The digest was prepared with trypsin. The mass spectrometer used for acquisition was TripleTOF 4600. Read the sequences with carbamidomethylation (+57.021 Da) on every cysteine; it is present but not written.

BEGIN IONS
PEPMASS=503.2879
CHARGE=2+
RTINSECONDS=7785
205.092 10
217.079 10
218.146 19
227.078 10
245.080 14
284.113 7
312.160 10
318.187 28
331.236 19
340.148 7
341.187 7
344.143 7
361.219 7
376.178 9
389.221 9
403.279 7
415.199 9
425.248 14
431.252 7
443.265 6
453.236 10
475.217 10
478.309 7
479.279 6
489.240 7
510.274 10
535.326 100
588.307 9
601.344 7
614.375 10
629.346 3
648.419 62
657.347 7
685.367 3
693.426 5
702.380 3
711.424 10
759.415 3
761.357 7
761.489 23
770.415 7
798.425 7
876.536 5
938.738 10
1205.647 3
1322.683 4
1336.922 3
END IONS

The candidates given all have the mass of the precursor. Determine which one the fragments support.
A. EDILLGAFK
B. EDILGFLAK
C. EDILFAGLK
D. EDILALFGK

Candidate B.

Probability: 99%
Explained peaks: 217.079 [a(2)], 218.146 [y(2)], 245.080 [b(2)], 318.187 [int LGF], 331.236 [y(3)], 340.148 [b(3)-H2O], 389.221 [int GFLA], 453.236 [b(4)-H2O], 478.309 [y(4)], 535.326 [y(5)], 648.419 [y(6)], 761.489 [y(7)], 770.415 [b(7)-H2O], 876.536 [y(8)]